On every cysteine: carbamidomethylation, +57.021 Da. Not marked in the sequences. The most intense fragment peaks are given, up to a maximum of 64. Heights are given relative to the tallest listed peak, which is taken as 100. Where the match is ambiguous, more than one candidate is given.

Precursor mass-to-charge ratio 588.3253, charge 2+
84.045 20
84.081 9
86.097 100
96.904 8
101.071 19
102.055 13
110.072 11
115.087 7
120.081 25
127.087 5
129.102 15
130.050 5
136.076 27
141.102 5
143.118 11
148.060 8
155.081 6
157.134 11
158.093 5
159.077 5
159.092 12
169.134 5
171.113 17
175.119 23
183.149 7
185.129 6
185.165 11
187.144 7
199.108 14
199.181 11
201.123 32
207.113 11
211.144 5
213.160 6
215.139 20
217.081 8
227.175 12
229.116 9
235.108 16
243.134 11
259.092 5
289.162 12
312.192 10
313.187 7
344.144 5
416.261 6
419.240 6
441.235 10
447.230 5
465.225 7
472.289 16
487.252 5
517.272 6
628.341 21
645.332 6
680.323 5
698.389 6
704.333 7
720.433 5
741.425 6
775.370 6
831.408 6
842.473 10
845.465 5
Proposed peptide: YAVTLPDQLR, high
PTMs: none; Monoisotopic mass: 1174.6346 Da; Mass error: +1.2 ppm; Explained intensity: 37%; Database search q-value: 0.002; Measured neutral mass: 1174.636 Da; Cleavage: one end was not made by the enzyme
Interpreted peaks:
m/z 175.119: y1 +R
m/z 416.261: y3 +QL
m/z 628.341: y5 +PD
m/z 741.425: y6 +L
m/z 842.473: y7 +T
m/z 235.108: b2 +YA
m/z 158.093: y1-NH3
m/z 207.113: a2
m/z 312.192: internal TLP
m/z 84.045: Q-NH3 immonium
m/z 86.097: L/I immonium
m/z 101.071: Q immonium
m/z 136.076: Y immonium

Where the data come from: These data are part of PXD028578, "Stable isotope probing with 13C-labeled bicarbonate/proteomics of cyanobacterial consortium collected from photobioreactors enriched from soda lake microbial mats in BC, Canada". Organism of origin: Phormidium sp. OSCR. The sample: material: cell pellet; treatment: 13C-bicarbonate (2% 13C); setting: stirred photobioreactor, 16:8 h light:dark. Digestion enzyme: trypsin. Measured on Q Exactive (HCD).